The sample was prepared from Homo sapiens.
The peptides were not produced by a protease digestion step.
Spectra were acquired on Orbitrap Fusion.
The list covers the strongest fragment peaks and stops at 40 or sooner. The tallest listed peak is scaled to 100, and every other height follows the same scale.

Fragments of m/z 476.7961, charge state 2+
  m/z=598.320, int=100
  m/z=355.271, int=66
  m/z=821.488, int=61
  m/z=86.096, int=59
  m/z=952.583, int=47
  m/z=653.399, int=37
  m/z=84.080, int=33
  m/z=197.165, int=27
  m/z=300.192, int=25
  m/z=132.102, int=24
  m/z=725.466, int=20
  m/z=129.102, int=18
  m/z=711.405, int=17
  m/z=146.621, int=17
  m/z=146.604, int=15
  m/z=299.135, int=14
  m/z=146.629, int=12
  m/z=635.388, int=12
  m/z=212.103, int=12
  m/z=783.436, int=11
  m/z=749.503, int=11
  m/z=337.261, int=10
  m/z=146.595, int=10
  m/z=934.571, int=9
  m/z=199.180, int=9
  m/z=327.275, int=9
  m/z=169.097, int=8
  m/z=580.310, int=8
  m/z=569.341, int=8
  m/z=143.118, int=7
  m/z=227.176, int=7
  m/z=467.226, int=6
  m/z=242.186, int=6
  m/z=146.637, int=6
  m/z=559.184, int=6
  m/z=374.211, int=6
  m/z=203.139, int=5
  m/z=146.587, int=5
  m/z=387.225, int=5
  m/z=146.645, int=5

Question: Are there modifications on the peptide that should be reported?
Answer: The answer is no.

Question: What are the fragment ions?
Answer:
ion	m/z
y1 +L	132.102
y2 +A	203.139
y3 +P	300.192
y4 +S	387.225
y6 +PN	598.320
y7 +L	711.405
b2 +KI	242.186
b3 +L	355.271
b6 +PNS	653.399
b8 +PA	821.488
y6-H2O	580.310
b3-H2O	337.261
b6-H2O	635.388
a3	327.275
precursor	952.583
internal PA	169.097
internal IL-CO	199.180
internal PN	212.103
internal IL	227.176
internal PNS	299.135
internal PNSPA	467.226
Imm-K-NH3	84.080
Imm-L/I	86.096

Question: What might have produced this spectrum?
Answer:
  KILPNSPAL, 0.99

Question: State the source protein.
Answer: ATM interactor (ATMIN, O43313), residues 93 to 101.

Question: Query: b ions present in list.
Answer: b2, b3, b6 and b8.

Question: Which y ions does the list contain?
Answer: y1, y2, y3, y4, y6 and y7.